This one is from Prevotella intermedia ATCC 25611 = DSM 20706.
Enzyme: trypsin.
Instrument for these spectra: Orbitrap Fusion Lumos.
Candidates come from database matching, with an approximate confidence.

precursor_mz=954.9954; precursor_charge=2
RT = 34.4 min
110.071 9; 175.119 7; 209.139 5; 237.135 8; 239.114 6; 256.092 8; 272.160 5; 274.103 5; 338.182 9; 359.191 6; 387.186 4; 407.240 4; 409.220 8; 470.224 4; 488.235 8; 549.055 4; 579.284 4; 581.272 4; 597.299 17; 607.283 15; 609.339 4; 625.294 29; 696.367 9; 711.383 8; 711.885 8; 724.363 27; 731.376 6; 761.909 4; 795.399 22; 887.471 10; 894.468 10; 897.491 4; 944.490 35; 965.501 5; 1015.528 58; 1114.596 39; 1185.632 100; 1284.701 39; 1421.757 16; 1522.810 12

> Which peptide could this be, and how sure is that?
DTGITHVAVAGGVSANNGLR, probability 0.99

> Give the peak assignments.
110.071,Imm-H
175.119,y1
209.139,HV-CO internal
237.135,HV internal
239.114,TH internal
256.092,b3-H2O
272.160,TGI internal
274.103,b3
338.182,THV internal
359.191,a4
387.186,b4
407.240,HVAV internal
409.220,GITH internal
470.224,b5-H2O
488.235,b5
597.299,a6
607.283,b6-H2O
625.294,b6
696.367,a7
711.383,y15^2
711.885,y15^2 M+1
724.363,b7
731.376,y7
761.909,y16^2
795.399,b8
887.471,y9
894.468,b9
897.491,y19^2
944.490,y10
965.501,b10
1015.528,y11
1114.596,y12
1185.632,y13
1284.701,y14
1421.757,y15
1522.810,y16